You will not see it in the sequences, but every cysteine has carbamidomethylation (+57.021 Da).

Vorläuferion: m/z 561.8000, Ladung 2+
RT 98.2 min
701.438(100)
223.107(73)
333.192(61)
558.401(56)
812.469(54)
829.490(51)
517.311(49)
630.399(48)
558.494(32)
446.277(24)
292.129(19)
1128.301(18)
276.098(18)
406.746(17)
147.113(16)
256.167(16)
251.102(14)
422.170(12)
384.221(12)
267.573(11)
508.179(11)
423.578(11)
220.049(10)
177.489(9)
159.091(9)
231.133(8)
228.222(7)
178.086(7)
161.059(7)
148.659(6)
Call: [+43.0058]-SYQALALWK - almost certain
Formula: C53H79N13O14
Error: -1.3 ppm
Bond coverage: 7 of 8
From protein: Nuclear pore complex protein Nup155 (NUP155, O75694)
Location: 788-796
Protein's organism: Homo sapiens
Precursor neutral mass: 1121.585 Da
Order not fixed by the main ion series: S1-Y2
Peak labels: 701.438 y6+ | 333.192 y2+ | 812.469 y7-NH3+ | 829.490 y7+ | 517.311 y4+ | 630.399 y5+ | 446.277 y3+ | 292.129 internal YQ | 276.098 b2-H2O+ | 147.113 y1+ | 256.167 internal ALA | 422.170 b3+ | 159.091 imm(W)

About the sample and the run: organism=Homo sapiens. Experimental condition: strain: NB4; material: cells; medium: RPMI-1640; method: label-free nanoLC-MS/MS, Q Exactive, Top10 HCD. Digestion protease: trypsin. Peptide fragmentation: HCD.